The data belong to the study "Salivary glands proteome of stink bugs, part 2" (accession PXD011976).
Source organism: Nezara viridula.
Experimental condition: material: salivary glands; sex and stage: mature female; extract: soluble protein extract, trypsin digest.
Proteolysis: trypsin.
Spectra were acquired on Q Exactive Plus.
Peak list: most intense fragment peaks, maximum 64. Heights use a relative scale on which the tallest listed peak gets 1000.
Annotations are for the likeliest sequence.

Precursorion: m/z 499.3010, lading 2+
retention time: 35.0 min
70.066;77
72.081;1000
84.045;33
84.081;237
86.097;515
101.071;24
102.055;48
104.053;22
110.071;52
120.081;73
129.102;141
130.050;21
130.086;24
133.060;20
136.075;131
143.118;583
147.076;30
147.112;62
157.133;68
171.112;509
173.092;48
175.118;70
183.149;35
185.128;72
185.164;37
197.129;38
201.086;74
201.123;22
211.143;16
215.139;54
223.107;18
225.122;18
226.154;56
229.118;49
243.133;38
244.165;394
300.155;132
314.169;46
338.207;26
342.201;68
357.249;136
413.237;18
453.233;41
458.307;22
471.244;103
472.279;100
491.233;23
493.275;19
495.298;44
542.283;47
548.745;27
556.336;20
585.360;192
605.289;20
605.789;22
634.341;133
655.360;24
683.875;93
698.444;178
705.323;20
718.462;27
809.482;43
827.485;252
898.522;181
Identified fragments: 147.11 = y1, 244.17 = y2, 357.25 = y3, 472.28 = y4, 585.36 = y5, 698.44 = y6, 827.49 = y7, 898.52 = y8, 171.11 = b2, 300.16 = b3, 413.24 = b4, 129.10 = y1-H2O, 130.09 = y1-NH3, 226.15 = y2-H2O, 809.48 = y7-H2O, 143.12 = a2, 173.09 = int AE-CO, 183.15 = int LP-CO, 201.09 = int AE, 201.12 = int LD-CO, 211.14 = int LP, 215.14 = int EI-CO, 225.12 = int EI-H2O, 229.12 = int LD, 243.13 = int EI, 314.17 = int AEI, 342.20 = int ILD, 471.24 = int EILD, 70.07 = imm(P), 72.08 = imm(V), 84.05 = imm(E-H2O), 84.08 = imm(K-NH3), 86.10 = imm(L/I), 102.06 = imm(E)
Best candidate: VAEILDLPK (secure)
Molecular formula: C46H80N10O14
Theoretical neutral mass: 996.5855 Da
Mass error: +1.9 ppm
Backbone bonds with an ion: 8 of 8
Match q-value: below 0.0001
Protein: NADH dehydrogenase [ubiquinone] flavoprotein 2, mitochondrial (NEZAVI_LOCUS9012, A0A9P0HCY7)
Protein positions: 94-102
Species: Nezara viridula
Precursor neutral mass: 996.587 Da
Order not shown by the fragments: none